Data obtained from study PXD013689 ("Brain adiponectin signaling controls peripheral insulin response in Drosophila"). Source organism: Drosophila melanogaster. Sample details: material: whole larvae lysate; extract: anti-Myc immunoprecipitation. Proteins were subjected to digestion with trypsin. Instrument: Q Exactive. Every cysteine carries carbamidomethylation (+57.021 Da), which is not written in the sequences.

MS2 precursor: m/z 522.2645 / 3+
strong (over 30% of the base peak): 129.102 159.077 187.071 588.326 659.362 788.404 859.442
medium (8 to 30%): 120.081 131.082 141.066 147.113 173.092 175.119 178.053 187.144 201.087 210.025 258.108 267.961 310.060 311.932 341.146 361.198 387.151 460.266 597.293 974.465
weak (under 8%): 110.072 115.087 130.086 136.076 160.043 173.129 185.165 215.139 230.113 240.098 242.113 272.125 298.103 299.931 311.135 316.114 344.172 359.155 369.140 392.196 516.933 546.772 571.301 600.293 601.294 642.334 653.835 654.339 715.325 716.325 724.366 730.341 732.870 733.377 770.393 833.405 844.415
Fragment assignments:
H immonium: 110.07
F immonium: 120.08
y1-H2O: 129.10
y1-NH3: 130.09
a2: 131.08
b2-H2O: 141.07
y1: 147.11
b2: 159.08
b3-H2O: 242.11
y3: 392.20
y5: 600.29
y6: 715.33
Potential peptides: {"TGTITTFKDAHNMK": "good"}
Molecular formula: C67H109N19O22S | Mass error: +0.1 ppm | Intensity explained: 18% | Bonds covered: 5 of 13